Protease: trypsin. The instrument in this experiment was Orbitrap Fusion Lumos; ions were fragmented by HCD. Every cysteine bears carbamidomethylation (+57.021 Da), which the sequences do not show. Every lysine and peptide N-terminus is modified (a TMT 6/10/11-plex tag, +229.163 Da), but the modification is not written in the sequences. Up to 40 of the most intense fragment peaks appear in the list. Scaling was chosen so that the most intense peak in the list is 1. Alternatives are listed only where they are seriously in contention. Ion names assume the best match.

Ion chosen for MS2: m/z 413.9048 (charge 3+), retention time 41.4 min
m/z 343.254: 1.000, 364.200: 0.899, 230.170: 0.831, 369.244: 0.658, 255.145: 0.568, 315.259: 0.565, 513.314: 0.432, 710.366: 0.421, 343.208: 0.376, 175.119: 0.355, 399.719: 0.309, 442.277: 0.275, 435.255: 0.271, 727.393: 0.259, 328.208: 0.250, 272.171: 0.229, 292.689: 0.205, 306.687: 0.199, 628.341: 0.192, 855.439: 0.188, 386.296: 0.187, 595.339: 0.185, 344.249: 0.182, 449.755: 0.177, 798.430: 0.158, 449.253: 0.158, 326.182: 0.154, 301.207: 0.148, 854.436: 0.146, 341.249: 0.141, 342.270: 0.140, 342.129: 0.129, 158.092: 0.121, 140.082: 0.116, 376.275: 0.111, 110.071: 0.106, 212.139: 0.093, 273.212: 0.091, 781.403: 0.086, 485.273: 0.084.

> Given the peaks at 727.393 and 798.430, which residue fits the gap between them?
The difference is 71.037, which corresponds to alanine (A), residue mass 71.037.

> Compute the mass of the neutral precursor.
(m/z − 1.00728) × 3 = 1238.693 Da.

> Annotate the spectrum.
m/z 364.200: b4++
m/z 230.170: tag ion
m/z 255.145: y2-NH3
m/z 513.314: y5
m/z 710.366: b4-NH3
m/z 343.208: y3
m/z 175.119: y1
m/z 399.719: b5++
m/z 442.277: y4
m/z 727.393: b4
m/z 272.171: y2
m/z 306.687: b3++
m/z 628.341: y6
m/z 595.339: b3-NH3
m/z 449.755: b6++ isotope
m/z 798.430: b5
m/z 449.253: b6++
m/z 326.182: y3-NH3
m/z 854.436: y8
m/z 342.129: int PED
m/z 158.092: y1-NH3
m/z 781.403: b5-NH3

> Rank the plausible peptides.
RPEDAVAPR
ID confidence: 0.99